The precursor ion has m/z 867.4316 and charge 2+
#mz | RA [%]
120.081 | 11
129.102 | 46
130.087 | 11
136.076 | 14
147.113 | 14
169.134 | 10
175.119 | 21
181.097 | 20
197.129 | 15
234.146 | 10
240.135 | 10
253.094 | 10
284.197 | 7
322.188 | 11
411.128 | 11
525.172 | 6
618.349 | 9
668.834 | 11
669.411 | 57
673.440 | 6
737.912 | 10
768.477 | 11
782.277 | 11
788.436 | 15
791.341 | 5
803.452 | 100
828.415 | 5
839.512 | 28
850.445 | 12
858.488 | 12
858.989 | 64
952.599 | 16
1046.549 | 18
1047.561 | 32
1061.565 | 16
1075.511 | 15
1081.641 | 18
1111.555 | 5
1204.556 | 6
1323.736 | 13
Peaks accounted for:
175.119  y1
284.197  int. IAV
411.128  b3
525.172  b4
669.411  y6
768.477  y7
782.277  b6
839.512  y8
952.599  y9
1081.641  y10
1323.736  y12
Plausible peptides:
1. [Carbamyl]-DHDNQEIAVPVANLR: 55%
Observed mass: 1732.849 Da

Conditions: The biological material was derived from Mus musculus. The study asks how the GPCR Gpr54, activated by kisspeptin-10 (Kp-10), controls Src kinase activity in osteoclasts. Gpr54 was immunoprecipitated from RAW264.7 macrophage lysates with or without 20 minutes of Kp-10 treatment, and co-precipitated proteins, especially phosphatases, were identified by label-free mass spectrometry. The sample: strain: RAW264.7; material: macrophage cell line whole-cell lysate; time: 20 minutes; extract: anti-Gpr54 immunoprecipitation, on-bead tryptic digest. Enzyme used for proteolysis: trypsin. The spectra come from Q Exactive, and fragmentation was by HCD.